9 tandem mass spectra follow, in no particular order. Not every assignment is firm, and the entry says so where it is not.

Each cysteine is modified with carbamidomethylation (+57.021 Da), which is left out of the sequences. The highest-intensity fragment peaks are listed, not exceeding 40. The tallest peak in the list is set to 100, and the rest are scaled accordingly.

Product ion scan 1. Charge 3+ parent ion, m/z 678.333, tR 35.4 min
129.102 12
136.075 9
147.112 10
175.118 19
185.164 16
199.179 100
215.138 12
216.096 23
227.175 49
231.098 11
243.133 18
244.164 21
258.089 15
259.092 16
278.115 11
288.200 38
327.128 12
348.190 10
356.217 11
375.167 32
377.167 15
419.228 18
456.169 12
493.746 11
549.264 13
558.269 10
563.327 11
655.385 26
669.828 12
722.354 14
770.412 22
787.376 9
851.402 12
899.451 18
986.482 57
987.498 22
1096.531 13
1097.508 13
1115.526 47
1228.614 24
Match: no peptide assigned

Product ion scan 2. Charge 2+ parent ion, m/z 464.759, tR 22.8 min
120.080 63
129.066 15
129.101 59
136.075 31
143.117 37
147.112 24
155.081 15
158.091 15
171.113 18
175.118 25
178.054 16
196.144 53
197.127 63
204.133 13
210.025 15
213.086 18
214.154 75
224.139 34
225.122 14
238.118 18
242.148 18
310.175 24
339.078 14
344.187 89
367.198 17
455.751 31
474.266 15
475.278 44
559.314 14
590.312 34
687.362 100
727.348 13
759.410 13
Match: QLPDGTLGK
ID confidence: strong
Chemical formula: C40H69N11O14
Protein match: Ubiquinone biosynthesis protein coq-4, mitochondrial (coq-4, P91428)
Labelled peaks:
* 147.112 = y1 +K
* 204.133 = y2 +G
* 475.278 = y5 +GTL
* 590.312 = y6 +D
* 687.362 = y7 +P
* 344.187 = y7++
* 242.148 = b2 +QL
* 129.101 = y1-H2O
* 224.139 = b2-H2O
* 225.122 = b2-NH3
* 214.154 = a2
* 455.751 = parent-H2O++
* 143.117 = internal-LG-CO
* 171.113 = internal-LG
* 213.086 = internal-PD

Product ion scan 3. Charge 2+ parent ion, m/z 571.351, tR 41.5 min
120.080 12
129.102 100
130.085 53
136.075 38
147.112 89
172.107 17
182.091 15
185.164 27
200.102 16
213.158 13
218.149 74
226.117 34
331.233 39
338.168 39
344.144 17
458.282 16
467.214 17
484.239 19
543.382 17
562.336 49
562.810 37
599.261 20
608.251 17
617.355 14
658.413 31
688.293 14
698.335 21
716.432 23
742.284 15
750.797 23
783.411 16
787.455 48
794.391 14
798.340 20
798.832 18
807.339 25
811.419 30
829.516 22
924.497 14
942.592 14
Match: QAILVNALTAK
ID confidence: strong
Chemical formula: C51H92N14O15
Protein match: HEAT repeat-containing protein 5B (soap-1, O01485)
Labelled peaks:
* 147.112 = y1 +K
* 218.149 = y2 +A
* 617.355 = y6
* 716.432 = y7 +V
* 829.516 = y8 +L
* 942.592 = y9 +I
* 200.102 = b2 +QA
* 129.102 = y1-H2O
* 130.085 = y1-NH3
* 182.091 = b2-H2O
* 172.107 = a2
* 562.336 = parent-H2O++

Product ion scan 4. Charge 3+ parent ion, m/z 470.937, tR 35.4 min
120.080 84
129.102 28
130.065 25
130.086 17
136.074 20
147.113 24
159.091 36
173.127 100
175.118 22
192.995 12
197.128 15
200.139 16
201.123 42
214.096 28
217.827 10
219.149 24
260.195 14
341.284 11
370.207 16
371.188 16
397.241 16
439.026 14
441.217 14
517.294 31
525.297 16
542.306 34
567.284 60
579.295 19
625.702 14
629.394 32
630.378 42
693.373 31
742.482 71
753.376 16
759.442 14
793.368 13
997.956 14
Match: VPLSQQQLEQLK
ID confidence: very strong
Chemical formula: C62H107N17O20
Protein match: Tudor domain-containing protein (CELE_K02F6.7, O16628)
Labelled peaks:
* 147.113 = y1 +K
* 260.195 = y2 +L
* 517.294 = y4 +EQ
* 630.378 = y5 +L
* 197.128 = b2 +VP
* 397.241 = b4 +LS
* 525.297 = b5 +Q
* 129.102 = y1-H2O
* 130.086 = y1-NH3

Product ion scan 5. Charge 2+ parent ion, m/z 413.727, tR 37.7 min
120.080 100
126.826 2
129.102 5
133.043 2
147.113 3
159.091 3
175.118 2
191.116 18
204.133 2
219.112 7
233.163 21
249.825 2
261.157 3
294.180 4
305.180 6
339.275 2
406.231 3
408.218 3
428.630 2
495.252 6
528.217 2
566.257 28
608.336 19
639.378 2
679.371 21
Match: FALSNFK
ID confidence: strong
Chemical formula: C40H59N9O10
Protein match: Ubiquitin carboxyl-terminal hydrolase usp-48 (usp-48, G5ECC7)
Labelled peaks:
* 147.113 = y1 +K
* 294.180 = y2 +F
* 408.218 = y3 +N
* 495.252 = y4 +S
* 608.336 = y5 +L
* 679.371 = y6 +A
* 219.112 = b2 +FA
* 129.102 = y1-H2O
* 191.116 = a2
* 120.080 = immonium F

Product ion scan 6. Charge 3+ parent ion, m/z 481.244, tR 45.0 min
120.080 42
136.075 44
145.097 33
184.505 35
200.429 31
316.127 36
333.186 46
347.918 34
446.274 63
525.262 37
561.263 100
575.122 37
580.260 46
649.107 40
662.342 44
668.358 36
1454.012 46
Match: STLYDISSELSAR
ID confidence: strong
Chemical formula: C61H100N16O24
Protein match: Suppressor of Ty 6 homolog (emb-5, P34703)
Labelled peaks:
* 333.186 = y3 +SAR
* 446.274 = y4 +L
* 662.342 = y6 +SE
* 580.260 = b5
* 136.075 = immonium Y

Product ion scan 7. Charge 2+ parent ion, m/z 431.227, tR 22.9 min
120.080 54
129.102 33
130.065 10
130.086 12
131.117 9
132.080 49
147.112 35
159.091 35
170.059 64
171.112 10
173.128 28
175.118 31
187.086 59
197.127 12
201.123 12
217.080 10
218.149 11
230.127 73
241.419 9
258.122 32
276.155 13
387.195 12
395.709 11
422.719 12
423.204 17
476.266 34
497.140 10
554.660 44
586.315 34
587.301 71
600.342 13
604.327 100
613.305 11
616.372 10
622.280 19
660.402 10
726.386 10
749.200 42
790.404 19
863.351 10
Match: AWQSLEK
ID confidence: strong
Chemical formula: C39H60N10O12
Protein match: Spectrin beta chain (unc-70, E0AHA7)
Labelled peaks:
* 147.112 = y1 +K
* 276.155 = y2 +E
* 476.266 = y4 +SL
* 604.327 = y5 +Q
* 790.404 = y6 +W
* 395.709 = y6++
* 258.122 = b2 +AW
* 129.102 = y1-H2O
* 130.086 = y1-NH3
* 586.315 = y5-H2O
* 587.301 = y5-NH3
* 387.195 = y6-NH3++
* 230.127 = a2
* 173.128 = internal-SL-CO
* 201.123 = internal-SL
* 159.091 = immonium W

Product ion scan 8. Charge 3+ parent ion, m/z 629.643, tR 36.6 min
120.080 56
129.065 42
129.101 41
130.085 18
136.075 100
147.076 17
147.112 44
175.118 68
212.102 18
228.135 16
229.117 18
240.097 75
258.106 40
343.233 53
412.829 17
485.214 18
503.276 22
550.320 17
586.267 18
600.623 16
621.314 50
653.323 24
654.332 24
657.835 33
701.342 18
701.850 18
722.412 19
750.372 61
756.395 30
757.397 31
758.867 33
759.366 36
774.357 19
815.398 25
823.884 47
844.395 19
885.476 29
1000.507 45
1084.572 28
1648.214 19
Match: EQLDSSNLDYHELPVK
ID confidence: very strong
Chemical formula: C82H127N21O30
Protein match: Putative glycerophosphocholine phosphodiesterase GPCPD1 homolog 2 (gpcp-2, Q10003)
Labelled peaks:
* 147.112 = y1 +K
* 343.233 = y3 +PV
* 722.412 = y6 +HEL
* 885.476 = y7 +Y
* 1000.507 = y8 +D
* 657.835 = y11++ +SNL
* 701.342 = y12++ +S
* 758.867 = y13++ +D
* 815.398 = y14++ +L
* 258.106 = b2 +EQ
* 129.101 = y1-H2O
* 130.085 = y1-NH3
* 240.097 = b2-H2O
* 229.117 = internal-LD
* 136.075 = immonium Y
* 759.366 = y13++ isotope

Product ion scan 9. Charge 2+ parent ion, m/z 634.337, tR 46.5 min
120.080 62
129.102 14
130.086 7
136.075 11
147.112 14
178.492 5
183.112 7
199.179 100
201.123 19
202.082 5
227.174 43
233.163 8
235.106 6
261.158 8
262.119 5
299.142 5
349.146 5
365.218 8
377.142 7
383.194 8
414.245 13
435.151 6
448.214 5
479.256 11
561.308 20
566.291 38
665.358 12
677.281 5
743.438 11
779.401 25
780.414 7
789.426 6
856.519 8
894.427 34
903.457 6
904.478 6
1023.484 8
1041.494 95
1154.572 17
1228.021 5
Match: unidentified

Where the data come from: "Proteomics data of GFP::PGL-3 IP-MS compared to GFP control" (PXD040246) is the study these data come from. Species: Caenorhabditis elegans. Embryo extracts incubated with GFP-Trap beads, washed, boiled in SDS buffer, SDS-PAGE and in-gel digestion; nanoLC (C18, 73-min gradient) on Orbitrap Exploris 480 with FAIMS Pro (CV -45/-65), DDA, label-free quantification. Recorded for this sample: material: embryos; treatment: heat stress (26 °C); extract: GFP-Trap immunoprecipitation. Enzymatic digestion was performed using trypsin. Tandem mass spectra were obtained on Orbitrap Exploris 480 by means of HCD fragmentation.